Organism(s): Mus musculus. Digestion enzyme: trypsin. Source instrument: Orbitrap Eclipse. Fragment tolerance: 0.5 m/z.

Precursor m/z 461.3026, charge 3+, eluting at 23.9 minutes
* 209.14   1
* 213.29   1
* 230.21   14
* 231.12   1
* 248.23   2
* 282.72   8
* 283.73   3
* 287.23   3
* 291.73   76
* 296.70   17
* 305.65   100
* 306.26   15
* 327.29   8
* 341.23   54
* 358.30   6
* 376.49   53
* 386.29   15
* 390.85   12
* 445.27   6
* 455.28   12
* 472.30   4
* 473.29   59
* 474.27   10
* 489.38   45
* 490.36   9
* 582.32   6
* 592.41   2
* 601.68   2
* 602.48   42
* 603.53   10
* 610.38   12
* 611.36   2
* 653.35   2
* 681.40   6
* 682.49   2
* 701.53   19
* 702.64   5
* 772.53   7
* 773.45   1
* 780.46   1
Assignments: 376.49 y1 +K(tmt) | 489.38 y2 +L | 602.48 y3 +L | 701.53 y4 +V | 772.53 y5 +A | 287.23 b1 +(tmt)-G | 386.29 b2 +V | 473.29 b3 +S | 610.38 b4 +H | 305.65 b4 2+ | 681.40 b5 +A | 341.23 b5 2+ | 780.46 b6 +V | 390.85 b6 2+ | 472.30 y2-NH3 | 296.70 b4-H2O 2+ | 445.27 a3 | 455.28 y6 2+ or b3-H2O | 474.27 b3 isotope | 490.36 y2 isotope | 603.53 y3 isotope | 611.36 b4 isotope | 682.49 b5 isotope | 702.64 y4 isotope | 773.45 y5 isotope
Top candidate: (tmt)-GVSHAVLLK(tmt)
Confidence in the match: 0.99
Formula: C58[13C]8H114N14[15N]2O15; Share of listed intensity explained: 78%; Backbone bonds with an ion: 8 of 8; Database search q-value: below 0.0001; Protein match: All-trans-retinol 13,14-reductase (Retsat, Q64FW2); Residues: 203-211; Species: Mus musculus; Precursor neutral mass: 1380.886 Da